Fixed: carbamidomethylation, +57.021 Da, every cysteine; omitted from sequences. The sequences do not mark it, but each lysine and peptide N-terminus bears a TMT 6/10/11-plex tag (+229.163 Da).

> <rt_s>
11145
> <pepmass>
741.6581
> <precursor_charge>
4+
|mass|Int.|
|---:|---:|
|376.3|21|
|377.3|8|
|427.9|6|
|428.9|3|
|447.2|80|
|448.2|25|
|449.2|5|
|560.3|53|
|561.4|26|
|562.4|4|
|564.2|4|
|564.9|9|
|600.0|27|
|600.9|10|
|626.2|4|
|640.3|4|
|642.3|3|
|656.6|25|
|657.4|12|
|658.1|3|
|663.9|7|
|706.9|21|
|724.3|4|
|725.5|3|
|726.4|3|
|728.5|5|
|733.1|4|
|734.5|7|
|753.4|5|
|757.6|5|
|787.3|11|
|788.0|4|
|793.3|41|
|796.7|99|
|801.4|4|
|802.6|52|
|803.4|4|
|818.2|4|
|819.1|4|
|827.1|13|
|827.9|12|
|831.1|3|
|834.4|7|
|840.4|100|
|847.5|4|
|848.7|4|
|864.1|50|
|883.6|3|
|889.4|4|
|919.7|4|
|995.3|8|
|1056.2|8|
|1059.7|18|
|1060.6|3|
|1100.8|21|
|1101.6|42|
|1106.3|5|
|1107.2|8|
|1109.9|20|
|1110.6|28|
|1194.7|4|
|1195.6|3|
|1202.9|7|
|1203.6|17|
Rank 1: LCHITSGEALPLDHTLETWIAK (99%)
Intensity explained: 33%
Cleavages seen: 9 of 21
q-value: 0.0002
From protein: AN1-type zinc finger protein 1 (ZFAND1, Q8TCF1)
Organism: Homo sapiens
Observed mass: 2962.603 Da
Order not fixed by the main ion series: L1-H3, T5-A9, P11-E17
Peak assignments:
376.3  y1
447.2  y2
448.2  y2 iso1
560.3  y3
561.4  y3 iso1
600.0  b9++
640.3  b3
656.6  b10++
753.4  b4
827.1  y12++
847.5  y5
883.6  y13++
1100.8  b18-H2O++
1106.3  y18++
1109.9  b18++

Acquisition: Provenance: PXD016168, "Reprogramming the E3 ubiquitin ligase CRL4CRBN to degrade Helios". The sample under study is from Homo sapiens. Conditions of this sample: run type: fraction series; strain: Jurkat; material: cells; health: T-cell acute lymphoblastic leukemia cell line; time: 4 hours; tmt channels: vehicle (DMSO) x3, ALV1 1 µM, ALV2 1 µM; fraction: 4. Protease used: trypsin. These are CID spectra acquired on Orbitrap Fusion Lumos. Expect fragment mass errors of up to 0.5 m/z.